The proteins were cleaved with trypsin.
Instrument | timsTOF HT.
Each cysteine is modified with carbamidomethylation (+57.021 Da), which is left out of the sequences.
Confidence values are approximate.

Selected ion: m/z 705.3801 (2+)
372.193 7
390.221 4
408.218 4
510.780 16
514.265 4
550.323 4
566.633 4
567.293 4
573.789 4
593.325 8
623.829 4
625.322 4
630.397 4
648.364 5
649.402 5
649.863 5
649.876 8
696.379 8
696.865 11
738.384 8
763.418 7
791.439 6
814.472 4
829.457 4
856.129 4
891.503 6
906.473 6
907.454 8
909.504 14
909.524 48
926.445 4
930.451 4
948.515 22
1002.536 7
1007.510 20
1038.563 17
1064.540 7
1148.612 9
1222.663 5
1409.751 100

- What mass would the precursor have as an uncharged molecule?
  Evaluating 2 × (m/z − 1.00728) gives 1408.746 Da.

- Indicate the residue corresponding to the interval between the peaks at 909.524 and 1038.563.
  Gap 129.039: glutamate (E), residue mass 129.043.

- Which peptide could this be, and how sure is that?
  (pyro)-QIFEPYKINFK (99%)

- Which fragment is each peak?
  372.193 (b3), 408.218 (y3), 510.780 (y8-H2O++), 593.325 (y9++), 649.402 (y5), 649.863 (y10++), 696.379 (prec-H2O++), 696.865 (prec-NH3++), 763.418 (int PYKINF), 909.524 (y7), 1002.536 (b8), 1038.563 (y8), 1409.751 (prec)

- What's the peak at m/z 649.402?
  m/z 649.402 represents y5, namely the last 5 residues (KINFK), charge 1+.

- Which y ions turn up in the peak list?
  y3, y5, y7, y8, y9 and y10.